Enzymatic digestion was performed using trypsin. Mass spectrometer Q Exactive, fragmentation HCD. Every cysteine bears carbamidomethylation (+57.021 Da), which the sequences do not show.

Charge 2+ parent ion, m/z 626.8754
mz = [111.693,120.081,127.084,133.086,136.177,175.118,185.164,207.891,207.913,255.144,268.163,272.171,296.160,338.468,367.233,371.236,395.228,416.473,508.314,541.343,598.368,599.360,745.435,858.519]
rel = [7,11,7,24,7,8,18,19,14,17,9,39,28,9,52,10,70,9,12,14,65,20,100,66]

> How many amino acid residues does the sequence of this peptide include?
It contains 12 residues.

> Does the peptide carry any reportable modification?
Yes, it is modified: cyclisation to pyroglutamate on the N-terminus.

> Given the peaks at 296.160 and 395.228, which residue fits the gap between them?
Gap of 99.068 observed, consistent with residue mass 99.068 for valine (V).

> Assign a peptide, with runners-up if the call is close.
1. [Gln->pyro-Glu]-QALVIFGGLVPR: very strong, 99%

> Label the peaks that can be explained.
immonium F = 120.08 | y_1+ = 175.12 | y_2-NH3+ = 255.14 | a_3+ = 268.16 | y_2+ = 272.17 | b_3+ = 296.16 | a_4+ = 367.23 | y_3+ = 371.24 | b_4+ = 395.23 | b_5+ = 508.31 | y_5+ = 541.34 | y_6+ = 598.37 | y_7+ = 745.44 | y_8+ = 858.52

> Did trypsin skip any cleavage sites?
No missed cleavages.

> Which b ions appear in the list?
b3, b4 and b5.